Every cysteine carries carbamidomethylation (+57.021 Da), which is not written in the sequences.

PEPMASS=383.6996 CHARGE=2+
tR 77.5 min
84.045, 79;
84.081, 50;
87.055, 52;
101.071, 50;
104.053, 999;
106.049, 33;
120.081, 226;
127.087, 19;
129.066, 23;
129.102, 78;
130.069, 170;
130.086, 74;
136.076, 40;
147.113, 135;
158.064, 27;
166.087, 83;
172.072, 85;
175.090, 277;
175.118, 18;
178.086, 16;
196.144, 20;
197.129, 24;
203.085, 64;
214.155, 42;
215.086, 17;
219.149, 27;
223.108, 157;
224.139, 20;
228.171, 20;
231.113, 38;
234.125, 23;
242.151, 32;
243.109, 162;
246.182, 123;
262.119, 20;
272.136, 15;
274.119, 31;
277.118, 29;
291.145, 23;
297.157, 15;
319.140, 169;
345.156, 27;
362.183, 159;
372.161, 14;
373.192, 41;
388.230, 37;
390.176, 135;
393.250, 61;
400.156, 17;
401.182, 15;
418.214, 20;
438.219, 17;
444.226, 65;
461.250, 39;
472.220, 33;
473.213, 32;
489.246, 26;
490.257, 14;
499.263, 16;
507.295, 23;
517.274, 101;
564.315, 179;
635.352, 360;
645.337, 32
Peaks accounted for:
147.11,y1 +K
246.18,y2 +V
393.25,y3 +F
507.30,y4 +N
564.32,y5 +G
635.35,y6 +A
203.09,b2 +MA
129.10,y1-18
130.09,y1-17
228.17,y2-18
175.09,a2
101.07,int AG-28
129.07,int AG
172.07,int GN
234.13,int NF-28
243.11,int AGN
262.12,int NF
319.14,int GNF
390.18,int AGNF
84.08,imm. K-17
87.06,imm. N
104.05,imm. M
120.08,imm. F
Suggested sequence: MAGNFVK (prob. 99%)
PTMs: none; Formula: C34H55N9O9S; Mass error: +0.4 ppm; Matched intensity: 67%; Precursor neutral mass: 765.385 Da; Termini: one end was not made by the enzyme

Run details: Sample source (organism): Bombyx mori. The sample: material: whole animal; time: egg, freshly laid (white); stage: egg. For digestion, trypsin was used. How were the spectra acquired? On Orbitrap Exploris 480, using HCD.